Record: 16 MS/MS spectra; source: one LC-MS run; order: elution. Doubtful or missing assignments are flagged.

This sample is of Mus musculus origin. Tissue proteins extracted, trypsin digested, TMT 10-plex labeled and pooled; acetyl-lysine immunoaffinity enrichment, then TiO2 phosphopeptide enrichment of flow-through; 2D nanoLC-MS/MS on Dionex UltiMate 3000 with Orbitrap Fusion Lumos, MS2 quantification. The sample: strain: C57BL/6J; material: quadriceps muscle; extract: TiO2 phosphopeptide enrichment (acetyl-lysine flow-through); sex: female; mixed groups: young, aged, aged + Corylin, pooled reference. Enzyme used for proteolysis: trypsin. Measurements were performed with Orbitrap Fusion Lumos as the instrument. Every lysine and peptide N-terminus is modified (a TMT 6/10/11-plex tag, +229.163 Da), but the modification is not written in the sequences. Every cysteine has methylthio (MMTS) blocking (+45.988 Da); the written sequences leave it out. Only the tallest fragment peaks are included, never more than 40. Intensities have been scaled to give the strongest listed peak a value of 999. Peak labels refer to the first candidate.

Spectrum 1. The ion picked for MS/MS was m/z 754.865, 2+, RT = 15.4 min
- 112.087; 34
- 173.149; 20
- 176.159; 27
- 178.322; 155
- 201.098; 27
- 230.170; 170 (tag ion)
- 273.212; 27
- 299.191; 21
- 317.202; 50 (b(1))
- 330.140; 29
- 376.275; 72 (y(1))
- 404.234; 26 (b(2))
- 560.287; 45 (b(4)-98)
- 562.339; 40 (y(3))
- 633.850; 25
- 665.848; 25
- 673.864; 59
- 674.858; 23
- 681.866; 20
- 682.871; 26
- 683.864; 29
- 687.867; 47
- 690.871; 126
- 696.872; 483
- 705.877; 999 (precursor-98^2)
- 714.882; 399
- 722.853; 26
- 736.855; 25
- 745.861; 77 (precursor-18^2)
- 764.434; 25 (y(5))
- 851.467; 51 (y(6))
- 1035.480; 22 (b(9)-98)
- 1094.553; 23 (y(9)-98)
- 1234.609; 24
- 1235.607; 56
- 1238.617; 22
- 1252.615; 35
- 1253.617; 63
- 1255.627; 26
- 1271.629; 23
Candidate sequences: {"SSS[Phospho]SSTTGEK": "50%", "SSSS[Phospho]STTGEK": "50%"}
These differ only in where the modification sits.
Source protein: AT-rich interactive domain-containing protein 1B (Arid1b, E9Q4N7)
Position in protein: 1104-1113
Taxon: Mus musculus

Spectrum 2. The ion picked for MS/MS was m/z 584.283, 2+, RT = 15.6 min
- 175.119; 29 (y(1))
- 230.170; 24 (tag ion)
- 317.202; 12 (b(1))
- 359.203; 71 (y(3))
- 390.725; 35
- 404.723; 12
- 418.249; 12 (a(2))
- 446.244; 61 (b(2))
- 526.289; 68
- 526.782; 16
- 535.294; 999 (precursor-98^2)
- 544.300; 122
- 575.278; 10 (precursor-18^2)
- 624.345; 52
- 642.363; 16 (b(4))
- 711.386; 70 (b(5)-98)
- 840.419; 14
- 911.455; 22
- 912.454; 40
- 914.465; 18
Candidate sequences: {"SEPVS[Phospho]PSR": "99%"}
Calculated mass: 1166.5536 Da
Source protein: Myocyte-specific enhancer factor 2D (Mef2d, Q63943)
Position in protein: 433-440
Taxon: Mus musculus

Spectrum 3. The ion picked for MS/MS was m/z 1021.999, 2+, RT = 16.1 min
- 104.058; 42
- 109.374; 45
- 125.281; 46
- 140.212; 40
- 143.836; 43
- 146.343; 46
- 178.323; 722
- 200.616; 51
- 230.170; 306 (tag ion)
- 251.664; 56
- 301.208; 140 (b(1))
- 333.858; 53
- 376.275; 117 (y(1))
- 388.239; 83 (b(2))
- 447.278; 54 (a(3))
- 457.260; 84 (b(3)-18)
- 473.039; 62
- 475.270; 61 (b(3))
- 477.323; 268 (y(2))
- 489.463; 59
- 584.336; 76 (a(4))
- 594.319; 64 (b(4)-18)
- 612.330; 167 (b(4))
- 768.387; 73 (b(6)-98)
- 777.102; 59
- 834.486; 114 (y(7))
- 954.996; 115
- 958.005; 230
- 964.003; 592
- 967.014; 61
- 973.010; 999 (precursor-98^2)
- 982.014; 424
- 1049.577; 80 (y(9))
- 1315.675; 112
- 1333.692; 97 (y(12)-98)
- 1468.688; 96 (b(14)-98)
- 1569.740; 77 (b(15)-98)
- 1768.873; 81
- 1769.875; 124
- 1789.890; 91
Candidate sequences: {"ASSHSS[Phospho]QSQGGGSVTK": "55%", "ASSHS[Phospho]SQSQGGGSVTK": "40%"}
These differ only in where the modification sits.
Source protein: Prelamin-A/C (Lmna, P48678)
Position in protein: 402-417
Taxon: Mus musculus

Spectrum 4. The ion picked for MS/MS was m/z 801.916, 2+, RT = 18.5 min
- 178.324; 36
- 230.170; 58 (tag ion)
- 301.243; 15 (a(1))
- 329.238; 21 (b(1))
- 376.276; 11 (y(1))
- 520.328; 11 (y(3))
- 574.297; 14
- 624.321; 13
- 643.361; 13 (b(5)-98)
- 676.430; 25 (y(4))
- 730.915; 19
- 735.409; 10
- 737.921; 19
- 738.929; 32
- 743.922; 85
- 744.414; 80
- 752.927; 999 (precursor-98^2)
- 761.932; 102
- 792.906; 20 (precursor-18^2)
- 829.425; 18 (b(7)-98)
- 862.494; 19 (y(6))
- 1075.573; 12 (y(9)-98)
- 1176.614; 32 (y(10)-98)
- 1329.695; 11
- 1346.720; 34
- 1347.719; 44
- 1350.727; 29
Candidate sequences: {"VTSGS[Phospho]ADRGSK": "45%", "VTS[Phospho]GSADRGSK": "40%", "VT[Phospho]SGSADRGSK": "15%"}
These differ only in where the modification sits.
Source protein: Cytokine-like nuclear factor N-PAC (Glyr1, Q922P9)
Position in protein: 147-157
Taxon: Mus musculus

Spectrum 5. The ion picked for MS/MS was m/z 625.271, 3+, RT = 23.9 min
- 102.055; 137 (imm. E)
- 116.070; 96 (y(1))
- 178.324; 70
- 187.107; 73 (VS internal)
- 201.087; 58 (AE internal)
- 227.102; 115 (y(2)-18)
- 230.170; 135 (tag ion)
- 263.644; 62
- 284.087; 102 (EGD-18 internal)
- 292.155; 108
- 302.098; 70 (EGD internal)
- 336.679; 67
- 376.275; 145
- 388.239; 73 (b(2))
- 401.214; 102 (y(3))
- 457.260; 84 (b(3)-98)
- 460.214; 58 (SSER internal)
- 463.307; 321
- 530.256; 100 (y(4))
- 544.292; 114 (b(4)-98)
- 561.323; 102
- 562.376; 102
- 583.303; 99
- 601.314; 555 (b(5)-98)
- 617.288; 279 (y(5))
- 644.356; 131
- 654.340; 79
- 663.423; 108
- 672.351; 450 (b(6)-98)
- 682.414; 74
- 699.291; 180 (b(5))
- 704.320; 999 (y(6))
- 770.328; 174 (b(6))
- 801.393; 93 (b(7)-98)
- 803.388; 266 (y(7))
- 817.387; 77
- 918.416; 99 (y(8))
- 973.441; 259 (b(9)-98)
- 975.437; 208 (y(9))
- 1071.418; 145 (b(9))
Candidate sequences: {"SAS[Phospho]SGAEGDVSSEREP": "75%", "SASS[Phospho]GAEGDVSSEREP": "20%"}
These differ only in where the modification sits.
Source protein: D-aminoacyl-tRNA deacylase 1 (Dtd1, Q9DD18)
Position in protein: 194-209
Taxon: Mus musculus

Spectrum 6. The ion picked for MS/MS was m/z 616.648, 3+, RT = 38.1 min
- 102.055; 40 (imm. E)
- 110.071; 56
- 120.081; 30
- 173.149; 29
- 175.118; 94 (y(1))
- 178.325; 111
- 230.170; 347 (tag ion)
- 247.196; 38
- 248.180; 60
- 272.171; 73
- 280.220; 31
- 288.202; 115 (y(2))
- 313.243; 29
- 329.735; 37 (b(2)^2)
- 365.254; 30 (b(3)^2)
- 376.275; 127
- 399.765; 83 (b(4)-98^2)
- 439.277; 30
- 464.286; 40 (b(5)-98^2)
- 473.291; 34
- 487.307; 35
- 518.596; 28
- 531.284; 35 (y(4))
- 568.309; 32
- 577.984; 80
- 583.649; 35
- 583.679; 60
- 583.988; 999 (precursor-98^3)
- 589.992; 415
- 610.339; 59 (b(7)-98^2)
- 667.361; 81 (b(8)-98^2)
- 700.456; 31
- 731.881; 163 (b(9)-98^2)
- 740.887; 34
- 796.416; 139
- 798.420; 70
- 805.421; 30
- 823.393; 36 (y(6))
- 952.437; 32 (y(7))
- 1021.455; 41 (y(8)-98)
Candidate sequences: {"KAAS[Phospho]EYENEIR": "99%"}
Calculated mass: 1846.9232 Da
Source protein: Sarcolemmal membrane-associated protein (Slmap, Q3URD3)
Position in protein: 638-648
Taxon: Mus musculus

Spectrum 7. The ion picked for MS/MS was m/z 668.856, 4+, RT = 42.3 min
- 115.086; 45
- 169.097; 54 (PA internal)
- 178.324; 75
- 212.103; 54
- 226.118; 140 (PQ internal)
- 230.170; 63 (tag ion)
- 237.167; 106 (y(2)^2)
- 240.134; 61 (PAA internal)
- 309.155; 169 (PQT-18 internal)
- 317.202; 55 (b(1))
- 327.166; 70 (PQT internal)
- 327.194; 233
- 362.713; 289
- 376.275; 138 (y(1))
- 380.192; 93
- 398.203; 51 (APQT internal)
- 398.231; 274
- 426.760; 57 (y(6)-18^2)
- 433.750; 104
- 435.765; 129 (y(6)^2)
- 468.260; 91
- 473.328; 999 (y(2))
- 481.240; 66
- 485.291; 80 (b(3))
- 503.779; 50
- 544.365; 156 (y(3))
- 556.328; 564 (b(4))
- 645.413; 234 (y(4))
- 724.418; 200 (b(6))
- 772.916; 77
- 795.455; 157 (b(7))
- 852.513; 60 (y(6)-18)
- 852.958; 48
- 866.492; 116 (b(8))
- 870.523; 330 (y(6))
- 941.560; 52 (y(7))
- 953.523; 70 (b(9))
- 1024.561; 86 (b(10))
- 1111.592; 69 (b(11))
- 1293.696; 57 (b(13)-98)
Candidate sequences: {"SPAAPAAASASLS[Phospho]PATAAPQTAPK": "90%", "SPAAPAAASASLSPAT[Phospho]AAPQTAPK": "5%"}
These differ only in where the modification sits.
Calculated mass: 2671.3988 Da
Source protein: Nascent polypeptide-associated complex subunit alpha, muscle-specific form (Naca, P70670)
Position in protein: 1647-1670
Taxon: Mus musculus

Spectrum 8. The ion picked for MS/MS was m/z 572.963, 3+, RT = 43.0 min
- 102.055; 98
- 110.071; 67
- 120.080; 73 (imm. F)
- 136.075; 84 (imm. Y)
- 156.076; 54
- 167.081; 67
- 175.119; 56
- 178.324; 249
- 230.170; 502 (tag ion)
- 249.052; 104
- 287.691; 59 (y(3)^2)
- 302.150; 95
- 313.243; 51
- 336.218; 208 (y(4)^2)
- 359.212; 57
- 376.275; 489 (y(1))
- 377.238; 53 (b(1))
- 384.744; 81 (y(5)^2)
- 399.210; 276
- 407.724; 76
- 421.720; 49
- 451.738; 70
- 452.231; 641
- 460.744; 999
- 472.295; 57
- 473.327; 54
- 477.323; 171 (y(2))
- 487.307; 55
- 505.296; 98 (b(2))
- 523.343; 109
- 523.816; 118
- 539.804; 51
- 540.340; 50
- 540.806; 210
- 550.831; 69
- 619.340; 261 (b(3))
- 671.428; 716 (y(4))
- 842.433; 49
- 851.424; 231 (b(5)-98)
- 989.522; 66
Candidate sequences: {"FQNYS[Phospho]PPPTK": "99%"}
Calculated mass: 1715.8690 Da
Source protein: E3 ubiquitin-protein ligase SH3RF2 (Sh3rf2, Q8BZT2)
Position in protein: 651-660
Taxon: Mus musculus

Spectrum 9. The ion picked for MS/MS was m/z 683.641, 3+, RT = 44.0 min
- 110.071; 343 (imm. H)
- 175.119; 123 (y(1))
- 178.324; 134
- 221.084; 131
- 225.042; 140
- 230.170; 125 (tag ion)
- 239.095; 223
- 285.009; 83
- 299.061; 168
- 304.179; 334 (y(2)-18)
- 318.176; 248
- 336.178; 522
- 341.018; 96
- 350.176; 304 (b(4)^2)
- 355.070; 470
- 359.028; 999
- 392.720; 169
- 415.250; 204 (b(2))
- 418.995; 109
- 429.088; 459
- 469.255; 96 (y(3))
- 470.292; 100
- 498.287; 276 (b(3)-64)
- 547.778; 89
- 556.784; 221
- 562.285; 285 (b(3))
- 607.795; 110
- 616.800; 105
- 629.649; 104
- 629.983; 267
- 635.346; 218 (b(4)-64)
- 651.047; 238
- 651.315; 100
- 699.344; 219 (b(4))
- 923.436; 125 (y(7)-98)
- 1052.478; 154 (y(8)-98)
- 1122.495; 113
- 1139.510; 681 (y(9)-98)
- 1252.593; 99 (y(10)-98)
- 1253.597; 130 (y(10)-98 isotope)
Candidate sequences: {"ANM[Oxidation]HISES[Phospho]QQEFFR": "98%"}
Calculated mass: 2047.9026 Da
Source protein: Uncharacterized protein C1orf21 homolog (Q8K207)
Position in protein: 88-101
Taxon: Mus musculus

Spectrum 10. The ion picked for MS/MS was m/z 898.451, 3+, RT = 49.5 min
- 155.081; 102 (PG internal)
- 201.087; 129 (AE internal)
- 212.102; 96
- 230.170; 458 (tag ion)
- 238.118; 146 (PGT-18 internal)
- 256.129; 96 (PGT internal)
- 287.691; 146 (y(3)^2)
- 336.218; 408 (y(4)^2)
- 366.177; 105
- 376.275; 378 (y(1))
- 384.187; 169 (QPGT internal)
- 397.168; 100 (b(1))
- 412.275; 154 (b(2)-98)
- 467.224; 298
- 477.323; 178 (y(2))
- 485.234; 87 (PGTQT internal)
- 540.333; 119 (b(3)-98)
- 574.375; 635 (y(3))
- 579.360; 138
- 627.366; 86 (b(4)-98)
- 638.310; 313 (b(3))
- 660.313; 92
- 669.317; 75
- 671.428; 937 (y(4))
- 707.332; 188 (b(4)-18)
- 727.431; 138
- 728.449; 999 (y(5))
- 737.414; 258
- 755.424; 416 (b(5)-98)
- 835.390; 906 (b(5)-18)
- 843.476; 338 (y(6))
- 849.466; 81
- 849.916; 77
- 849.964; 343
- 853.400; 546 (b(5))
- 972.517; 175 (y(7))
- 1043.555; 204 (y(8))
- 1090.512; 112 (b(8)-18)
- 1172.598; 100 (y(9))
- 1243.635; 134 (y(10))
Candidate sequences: {"S[Phospho]LQSQPGTQTLAEAEDGPPTK": "99%"}
Calculated mass: 2692.3363 Da
Source protein: Target of EGR1 protein 1 (Toe1, Q9D2E2)
Position in protein: 349-369
Taxon: Mus musculus

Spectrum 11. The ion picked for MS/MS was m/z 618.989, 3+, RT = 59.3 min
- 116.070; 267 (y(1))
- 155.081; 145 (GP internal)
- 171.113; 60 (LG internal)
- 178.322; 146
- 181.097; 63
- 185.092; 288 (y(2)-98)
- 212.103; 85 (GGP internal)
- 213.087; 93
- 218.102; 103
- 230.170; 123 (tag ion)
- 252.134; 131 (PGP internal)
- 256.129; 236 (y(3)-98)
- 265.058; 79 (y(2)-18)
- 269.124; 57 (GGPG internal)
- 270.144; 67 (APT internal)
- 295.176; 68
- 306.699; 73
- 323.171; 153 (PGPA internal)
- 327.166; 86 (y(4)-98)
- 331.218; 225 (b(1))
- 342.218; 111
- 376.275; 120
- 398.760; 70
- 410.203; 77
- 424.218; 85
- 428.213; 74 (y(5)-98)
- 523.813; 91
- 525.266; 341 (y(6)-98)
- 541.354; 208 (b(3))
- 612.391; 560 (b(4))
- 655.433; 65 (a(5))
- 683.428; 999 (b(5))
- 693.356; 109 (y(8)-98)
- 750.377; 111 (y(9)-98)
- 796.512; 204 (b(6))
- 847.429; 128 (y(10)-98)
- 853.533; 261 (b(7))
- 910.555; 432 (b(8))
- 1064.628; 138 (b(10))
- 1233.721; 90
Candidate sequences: {"TPLAALGGPGPAPTAAS[Phospho]P": "99%"}
Calculated mass: 1853.9491 Da
Source protein: Castor zinc finger 1 (Casz1, B1AS46)
Position in protein: 1745-1762
Taxon: Mus musculus

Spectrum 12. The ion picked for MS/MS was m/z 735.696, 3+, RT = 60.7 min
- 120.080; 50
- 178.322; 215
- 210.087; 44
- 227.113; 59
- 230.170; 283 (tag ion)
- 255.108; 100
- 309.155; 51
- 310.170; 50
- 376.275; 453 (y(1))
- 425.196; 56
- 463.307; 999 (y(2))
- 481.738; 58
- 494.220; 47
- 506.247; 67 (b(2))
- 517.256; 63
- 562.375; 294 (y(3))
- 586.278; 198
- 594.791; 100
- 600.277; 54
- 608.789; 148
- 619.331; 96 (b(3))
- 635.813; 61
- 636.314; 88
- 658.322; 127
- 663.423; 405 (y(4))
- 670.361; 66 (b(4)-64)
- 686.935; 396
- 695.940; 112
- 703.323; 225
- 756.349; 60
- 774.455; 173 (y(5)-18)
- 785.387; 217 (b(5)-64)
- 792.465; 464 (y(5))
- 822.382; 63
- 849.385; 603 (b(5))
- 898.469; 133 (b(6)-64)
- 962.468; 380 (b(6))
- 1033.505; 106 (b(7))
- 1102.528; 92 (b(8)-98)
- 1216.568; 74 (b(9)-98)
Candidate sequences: {"M[Oxidation]EIDDLAS[Phospho]NVETVSK": "99%"}
Calculated mass: 2204.0689 Da
Source protein: Myosin-2 (Myh2, G3UW82)
Position in protein: 1233-1247
Taxon: Mus musculus

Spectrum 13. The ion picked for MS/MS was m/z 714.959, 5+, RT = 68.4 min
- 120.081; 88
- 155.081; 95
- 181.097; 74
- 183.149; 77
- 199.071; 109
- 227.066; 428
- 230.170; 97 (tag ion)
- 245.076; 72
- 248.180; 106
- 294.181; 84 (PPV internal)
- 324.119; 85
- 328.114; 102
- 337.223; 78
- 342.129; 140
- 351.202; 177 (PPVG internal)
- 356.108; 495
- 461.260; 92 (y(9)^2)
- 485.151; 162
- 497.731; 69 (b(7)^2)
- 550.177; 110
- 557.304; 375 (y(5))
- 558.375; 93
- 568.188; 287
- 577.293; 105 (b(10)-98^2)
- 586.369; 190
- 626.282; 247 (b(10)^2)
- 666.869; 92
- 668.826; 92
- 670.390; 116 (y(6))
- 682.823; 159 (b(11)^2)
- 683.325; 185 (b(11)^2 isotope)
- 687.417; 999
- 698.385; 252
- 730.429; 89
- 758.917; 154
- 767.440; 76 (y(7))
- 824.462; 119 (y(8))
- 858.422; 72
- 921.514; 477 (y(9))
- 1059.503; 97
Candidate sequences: {"RGSGT[Phospho]PEAEGLPPVGPPPCPSPTLPGPLPTPSR": "75%", "RGS[Phospho]GTPEAEGLPPVGPPPCPSPTLPGPLPTPSR": "10%"}
These differ only in where the modification sits.
Source protein: calcium/calmodulin-dependent protein kinase (Camk2b, Q5SVJ0)
Position in protein: 502-534
Taxon: Mus musculus

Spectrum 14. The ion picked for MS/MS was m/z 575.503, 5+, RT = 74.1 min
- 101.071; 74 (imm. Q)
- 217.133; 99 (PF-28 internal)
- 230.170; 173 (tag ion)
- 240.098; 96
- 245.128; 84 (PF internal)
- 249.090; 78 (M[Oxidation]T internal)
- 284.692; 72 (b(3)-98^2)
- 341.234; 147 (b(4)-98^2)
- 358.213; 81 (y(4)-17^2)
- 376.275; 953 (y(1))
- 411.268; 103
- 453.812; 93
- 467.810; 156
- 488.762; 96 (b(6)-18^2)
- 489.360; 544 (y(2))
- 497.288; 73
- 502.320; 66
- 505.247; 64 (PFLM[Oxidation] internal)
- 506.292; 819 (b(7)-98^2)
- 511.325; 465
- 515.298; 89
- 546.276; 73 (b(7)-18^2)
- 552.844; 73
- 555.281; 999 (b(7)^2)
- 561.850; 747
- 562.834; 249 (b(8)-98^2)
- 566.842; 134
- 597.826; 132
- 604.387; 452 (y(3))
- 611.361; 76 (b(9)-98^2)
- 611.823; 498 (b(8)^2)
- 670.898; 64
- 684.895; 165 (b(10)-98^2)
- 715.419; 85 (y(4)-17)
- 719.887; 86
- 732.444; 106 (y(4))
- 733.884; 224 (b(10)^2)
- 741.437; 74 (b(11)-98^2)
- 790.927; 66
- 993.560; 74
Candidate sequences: {"RLS[Phospho]LSQDLPFLM[Oxidation]TGEQQDLK": "98%"}
Calculated mass: 2872.4811 Da
Source protein: Isoform 3 of Titin (Ttn, A2ASS6-3)
Position in protein: 4718-4737
Taxon: Mus musculus

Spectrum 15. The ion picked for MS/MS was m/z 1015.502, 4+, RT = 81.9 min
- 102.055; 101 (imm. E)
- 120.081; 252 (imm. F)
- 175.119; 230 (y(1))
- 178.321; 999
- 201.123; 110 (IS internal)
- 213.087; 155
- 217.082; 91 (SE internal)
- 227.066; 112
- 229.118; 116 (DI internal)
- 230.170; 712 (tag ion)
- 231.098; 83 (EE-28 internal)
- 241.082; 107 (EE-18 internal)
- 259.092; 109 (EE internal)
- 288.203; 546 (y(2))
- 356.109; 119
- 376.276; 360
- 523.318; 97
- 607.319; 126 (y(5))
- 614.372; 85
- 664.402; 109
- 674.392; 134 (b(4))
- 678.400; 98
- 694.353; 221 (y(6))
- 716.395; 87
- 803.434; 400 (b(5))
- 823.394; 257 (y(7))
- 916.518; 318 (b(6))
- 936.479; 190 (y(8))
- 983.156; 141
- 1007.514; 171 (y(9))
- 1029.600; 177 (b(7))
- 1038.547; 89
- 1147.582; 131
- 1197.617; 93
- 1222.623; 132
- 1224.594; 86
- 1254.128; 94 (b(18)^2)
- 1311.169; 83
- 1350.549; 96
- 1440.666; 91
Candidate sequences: {"TTLEELLEEDGEEKM[Oxidation]AVDISESEAIESGFDIR": "90%"}
Calculated mass: 4057.9819 Da
Source protein: Titin (Ttn, A2ASS6)
Position in protein: 1267-1298
Taxon: Mus musculus

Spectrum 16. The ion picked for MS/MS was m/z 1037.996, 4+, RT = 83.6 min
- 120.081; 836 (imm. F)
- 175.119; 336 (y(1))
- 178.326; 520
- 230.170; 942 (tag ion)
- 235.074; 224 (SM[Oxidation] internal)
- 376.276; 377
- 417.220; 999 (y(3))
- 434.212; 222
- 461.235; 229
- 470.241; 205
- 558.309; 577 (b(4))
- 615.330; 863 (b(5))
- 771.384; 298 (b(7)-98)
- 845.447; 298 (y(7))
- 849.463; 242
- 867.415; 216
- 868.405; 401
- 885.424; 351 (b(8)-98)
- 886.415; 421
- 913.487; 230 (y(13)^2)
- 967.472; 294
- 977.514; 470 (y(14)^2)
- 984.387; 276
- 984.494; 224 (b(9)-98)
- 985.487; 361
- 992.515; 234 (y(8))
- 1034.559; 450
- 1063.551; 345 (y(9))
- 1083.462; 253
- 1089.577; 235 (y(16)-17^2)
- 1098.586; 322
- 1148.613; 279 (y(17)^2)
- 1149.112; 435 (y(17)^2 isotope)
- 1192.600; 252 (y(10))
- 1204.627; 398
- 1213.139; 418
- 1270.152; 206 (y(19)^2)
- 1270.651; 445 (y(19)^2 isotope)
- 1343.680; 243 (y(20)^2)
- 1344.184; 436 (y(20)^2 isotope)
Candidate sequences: {"AGAEGS[Phospho]SNVFSM[Oxidation]FDQTQIQEFKEAFTVIDQNR": "50%", "AGAEGSS[Phospho]NVFSM[Oxidation]FDQTQIQEFKEAFTVIDQNR": "45%"}
These differ only in where the modification sits.
Source protein: Myosin regulatory light chain 11 (Myl11, P97457)
Position in protein: 10-41
Taxon: Mus musculus